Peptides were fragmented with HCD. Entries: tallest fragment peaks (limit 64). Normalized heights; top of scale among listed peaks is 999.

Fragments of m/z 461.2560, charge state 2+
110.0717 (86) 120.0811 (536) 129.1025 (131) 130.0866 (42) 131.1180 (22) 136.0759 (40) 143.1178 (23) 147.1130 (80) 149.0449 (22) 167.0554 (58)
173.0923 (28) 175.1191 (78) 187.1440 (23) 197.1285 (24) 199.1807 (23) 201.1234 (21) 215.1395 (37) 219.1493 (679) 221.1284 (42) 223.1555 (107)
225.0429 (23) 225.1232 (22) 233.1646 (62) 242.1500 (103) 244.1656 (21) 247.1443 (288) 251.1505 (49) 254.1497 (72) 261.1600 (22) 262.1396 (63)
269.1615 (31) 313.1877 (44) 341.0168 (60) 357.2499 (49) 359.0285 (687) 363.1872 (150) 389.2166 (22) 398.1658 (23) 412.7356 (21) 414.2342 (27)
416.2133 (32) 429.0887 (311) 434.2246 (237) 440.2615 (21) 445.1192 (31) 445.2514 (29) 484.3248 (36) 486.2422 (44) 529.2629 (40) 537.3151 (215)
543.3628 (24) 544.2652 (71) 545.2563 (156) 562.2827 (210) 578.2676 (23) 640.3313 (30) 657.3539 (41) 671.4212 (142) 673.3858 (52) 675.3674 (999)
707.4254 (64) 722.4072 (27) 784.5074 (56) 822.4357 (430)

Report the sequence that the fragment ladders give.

The precursor, m/z 461.2560 with charge state 2+, has neutral mass 920.497 Da.

For the y series, read from the C-terminus and start from water plus a proton (19.018):
y1 147.1130: +128.0952 = K
y2 262.1396: +115.0266 = D
y3 363.1872: +101.0476 = T
y4 434.2246: +71.0374 = A
y5 562.2827: +128.0581 = Q
y6 675.3674: +113.0847 = L/I
y7 822.4357: +147.0683 = F
What remains between the final y ion and the whole peptide (MH+)? 99.07 = V

Answer: the peptide is VFLQATDK, with calculated mass 920.497 Da. The steps do not tell L from I, so the letters chosen there are not shown by the ladders.

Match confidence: 99%
Assignments:
- immonium F, 120.08
- y(1)-H2O, 129.10
- y(1)-NH3, 130.09
- y(1), 147.11
- internal AT, 173.09
- a(2), 219.15
- internal FL-CO, 233.16
- internal LQ, 242.15
- b(2), 247.14
- internal FL, 261.16
- y(2), 262.14
- internal LQA, 313.19
- y(3), 363.19
- internal FLQ, 389.22
- internal LQAT, 414.23
- y(4)-H2O, 416.21
- y(4), 434.22
- y(5)-NH3, 545.26
- y(5), 562.28
- y(6)-H2O, 657.35
- y(6), 675.37
- y(7), 822.44